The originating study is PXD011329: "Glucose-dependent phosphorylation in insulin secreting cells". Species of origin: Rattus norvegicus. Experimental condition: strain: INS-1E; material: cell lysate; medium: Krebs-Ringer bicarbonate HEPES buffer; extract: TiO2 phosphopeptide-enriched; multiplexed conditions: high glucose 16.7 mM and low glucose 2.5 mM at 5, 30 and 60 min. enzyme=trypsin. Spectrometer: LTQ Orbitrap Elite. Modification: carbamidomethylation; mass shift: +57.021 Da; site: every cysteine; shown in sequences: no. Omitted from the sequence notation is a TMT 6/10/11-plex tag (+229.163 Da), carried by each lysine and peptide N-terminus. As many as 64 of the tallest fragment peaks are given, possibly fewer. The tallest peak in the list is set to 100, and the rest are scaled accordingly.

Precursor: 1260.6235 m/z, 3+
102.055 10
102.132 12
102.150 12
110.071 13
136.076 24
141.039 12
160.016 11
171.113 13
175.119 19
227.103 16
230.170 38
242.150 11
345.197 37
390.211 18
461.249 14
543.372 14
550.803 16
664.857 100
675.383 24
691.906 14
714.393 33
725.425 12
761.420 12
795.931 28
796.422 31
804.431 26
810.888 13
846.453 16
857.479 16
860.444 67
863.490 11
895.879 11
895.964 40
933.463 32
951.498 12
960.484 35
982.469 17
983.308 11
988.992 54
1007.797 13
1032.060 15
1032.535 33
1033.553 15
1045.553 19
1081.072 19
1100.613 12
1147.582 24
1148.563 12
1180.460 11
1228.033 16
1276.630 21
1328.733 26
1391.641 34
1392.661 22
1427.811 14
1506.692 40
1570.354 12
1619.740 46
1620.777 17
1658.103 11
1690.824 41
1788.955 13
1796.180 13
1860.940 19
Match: DYRPIPELDVYEAEGLALDDEDVEELTASQR [0.99]
Calculated monoisotopic mass: 3778.8264 Da
Mass error: +5.9 ppm
Intensity explained: 60%
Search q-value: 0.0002
Precursor neutral mass: 3778.849 Da
Fragment annotation: Imm-E = 102.055, Imm-Y = 136.076, internal-GL = 171.113, y1 = 175.119, internal-PE = 227.103, whole tag = 230.170, internal-GLA = 242.150, b1 = 345.197, y3 = 390.211, y4 = 461.249, b7^2+ = 550.803, b9^2+ = 664.857, y6 = 675.383, b10^2+ = 714.393, b4 = 761.420, b11^2+ = 795.931, y7 = 804.431, b5-NH3 = 857.479, b12^2+ = 860.444, b13^2+ = 895.964, y8 = 933.463, b14^2+ = 960.484, b15^2+ = 988.992, y9 = 1032.535, b16^2+ = 1045.553, b17^2+ = 1081.072, b7 = 1100.613, y12 = 1391.641, y14 = 1619.740